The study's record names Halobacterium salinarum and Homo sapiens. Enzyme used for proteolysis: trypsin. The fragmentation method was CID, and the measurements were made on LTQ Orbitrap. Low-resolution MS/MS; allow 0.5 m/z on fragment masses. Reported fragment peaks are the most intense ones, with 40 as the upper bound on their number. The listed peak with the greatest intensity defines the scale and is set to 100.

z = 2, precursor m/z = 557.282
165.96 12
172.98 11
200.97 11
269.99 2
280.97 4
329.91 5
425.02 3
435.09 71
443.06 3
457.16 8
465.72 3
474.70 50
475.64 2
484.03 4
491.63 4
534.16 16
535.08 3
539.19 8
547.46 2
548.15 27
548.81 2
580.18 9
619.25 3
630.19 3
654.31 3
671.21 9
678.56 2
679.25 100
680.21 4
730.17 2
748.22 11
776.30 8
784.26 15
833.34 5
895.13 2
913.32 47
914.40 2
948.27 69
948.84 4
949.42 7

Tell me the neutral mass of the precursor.
Take the m/z, subtract 1.00728, multiply what remains by 2, and you get 1112.549 Da.

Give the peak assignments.
ion	m/z
y1	165.96
y2	280.97
y4	435.09
y5	534.16
y6	671.21
y7	784.26
y8	913.32
y8++	457.16
b2	200.97
b3	329.91
b4	443.06
b5	580.18
b6	679.25
b7	776.30
b8	833.34
b9	948.27
b9++	474.70
b4-H2O	425.02
a2	172.98
a7	748.22
p-H2O++	548.15
y5 isotope	535.08
b6 isotope	680.21
y8 isotope	914.40

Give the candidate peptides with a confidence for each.
SLELHVPGDF
Match confidence: high, 99%